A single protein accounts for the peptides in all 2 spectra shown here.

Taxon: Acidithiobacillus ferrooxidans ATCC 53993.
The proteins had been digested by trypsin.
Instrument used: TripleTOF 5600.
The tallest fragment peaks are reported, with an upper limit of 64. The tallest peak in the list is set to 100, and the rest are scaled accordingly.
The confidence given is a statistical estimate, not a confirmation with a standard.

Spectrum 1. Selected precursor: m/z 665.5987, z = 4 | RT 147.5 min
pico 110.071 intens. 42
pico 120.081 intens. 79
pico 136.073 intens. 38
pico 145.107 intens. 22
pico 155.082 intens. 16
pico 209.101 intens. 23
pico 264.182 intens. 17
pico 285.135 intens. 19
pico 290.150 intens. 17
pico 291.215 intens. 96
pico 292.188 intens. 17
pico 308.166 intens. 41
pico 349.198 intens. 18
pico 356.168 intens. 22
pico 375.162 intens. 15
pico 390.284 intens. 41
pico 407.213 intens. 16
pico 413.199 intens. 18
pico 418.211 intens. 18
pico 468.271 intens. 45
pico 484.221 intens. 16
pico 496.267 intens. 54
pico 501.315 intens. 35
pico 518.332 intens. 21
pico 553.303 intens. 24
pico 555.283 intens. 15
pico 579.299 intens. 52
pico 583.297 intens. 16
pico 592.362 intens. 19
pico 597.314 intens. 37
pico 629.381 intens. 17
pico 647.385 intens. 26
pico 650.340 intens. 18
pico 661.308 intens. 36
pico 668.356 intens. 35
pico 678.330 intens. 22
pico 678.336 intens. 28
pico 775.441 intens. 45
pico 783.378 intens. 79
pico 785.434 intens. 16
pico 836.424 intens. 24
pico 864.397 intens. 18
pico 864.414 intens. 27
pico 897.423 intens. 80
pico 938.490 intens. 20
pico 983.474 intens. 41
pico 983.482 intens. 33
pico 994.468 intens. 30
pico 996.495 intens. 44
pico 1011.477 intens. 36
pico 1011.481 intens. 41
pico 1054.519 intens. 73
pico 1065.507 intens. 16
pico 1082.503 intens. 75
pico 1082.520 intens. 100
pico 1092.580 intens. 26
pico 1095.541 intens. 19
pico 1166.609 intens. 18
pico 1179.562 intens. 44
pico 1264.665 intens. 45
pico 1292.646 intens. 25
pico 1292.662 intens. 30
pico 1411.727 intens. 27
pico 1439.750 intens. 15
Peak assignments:
291.215,y1 +K(itraq4)
390.284,y2 +V
518.332,y3 +Q
647.385,y4 +E
775.441,y6 +GA
938.490,y7 +Y
1092.580,y9 +PG
407.213,b2 +(itraq4)-FD
678.336,b4 +RD
864.414,b5 +W
1011.481,b6 +F
1082.520,b7 +A
1179.562,b8 +P
1292.662,b9 +L
1439.750,b10 +F
501.315,y3-NH3
629.381,y4-H2O
661.308,b4-NH3
994.468,b6-NH3
1065.507,b7-NH3
264.182,a1
650.340,a4
983.482,a6
1054.519,a7
1264.665,a9
1411.727,a10
120.081,Imm-F
136.073,Imm-Y
Candidate: (itraq4)-FDRDWFAPLFQPGYGAEQVK(itraq4) - 0.99

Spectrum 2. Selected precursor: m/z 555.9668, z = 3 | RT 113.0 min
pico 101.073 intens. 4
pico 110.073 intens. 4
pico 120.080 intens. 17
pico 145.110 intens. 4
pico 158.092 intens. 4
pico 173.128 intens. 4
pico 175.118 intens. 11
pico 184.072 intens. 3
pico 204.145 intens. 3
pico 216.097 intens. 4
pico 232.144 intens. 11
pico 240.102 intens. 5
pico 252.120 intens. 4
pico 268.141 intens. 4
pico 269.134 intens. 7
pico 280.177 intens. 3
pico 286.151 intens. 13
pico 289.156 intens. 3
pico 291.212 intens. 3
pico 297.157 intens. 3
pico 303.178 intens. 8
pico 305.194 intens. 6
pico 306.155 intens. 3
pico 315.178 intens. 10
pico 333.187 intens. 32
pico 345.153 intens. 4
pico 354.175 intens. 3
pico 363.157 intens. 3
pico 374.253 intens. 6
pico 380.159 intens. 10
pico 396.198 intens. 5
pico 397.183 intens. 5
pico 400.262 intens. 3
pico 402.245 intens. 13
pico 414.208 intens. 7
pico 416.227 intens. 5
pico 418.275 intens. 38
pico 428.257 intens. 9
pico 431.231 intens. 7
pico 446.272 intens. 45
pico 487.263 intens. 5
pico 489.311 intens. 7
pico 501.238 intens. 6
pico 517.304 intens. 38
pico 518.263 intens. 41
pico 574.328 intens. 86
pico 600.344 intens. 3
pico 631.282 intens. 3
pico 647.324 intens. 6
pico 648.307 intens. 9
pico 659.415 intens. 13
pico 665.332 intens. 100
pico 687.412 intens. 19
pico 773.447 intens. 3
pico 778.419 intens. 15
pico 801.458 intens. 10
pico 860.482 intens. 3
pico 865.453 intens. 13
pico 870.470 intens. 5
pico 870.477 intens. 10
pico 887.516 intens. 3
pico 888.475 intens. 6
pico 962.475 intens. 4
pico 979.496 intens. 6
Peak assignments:
175.118,y1 +R
303.178,y2 +Q
431.231,y3 +Q
518.263,y4 +S
665.332,y5 +F
778.419,y6 +I
865.453,y7 +S
979.496,y8 +N
232.144,b1 +(itraq4)-S
333.187,b2 +T
446.272,b3 +L
517.304,b4 +A
574.328,b5 +G
687.412,b6 +L
801.458,b7 +N
888.475,b8 +S
158.092,y1-NH3
286.151,y2-NH3
414.208,y3-NH3
501.238,y4-NH3
647.324,y5-H2O
648.307,y5-NH3
962.475,y8-NH3
315.178,b2-H2O
428.257,b3-H2O
870.477,b8-H2O
204.145,a1
305.194,a2
418.275,a3
489.311,a4
659.415,a6
216.097,internal SQ
120.080,Imm-F
145.110,intact tag
Candidate: (itraq4)-STLAGLNSIFSQQR - 0.99

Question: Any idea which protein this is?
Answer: Stringent starvation protein A (DN052_07095, A0A2W1K6Y4).

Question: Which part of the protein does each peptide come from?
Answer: FDRDWFAPLFQPGYGAEQVK (106-125), STLAGLNSIFSQQR (133-146).

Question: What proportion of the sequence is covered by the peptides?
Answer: The protein has 206 residues and they cover 34 of them (17%).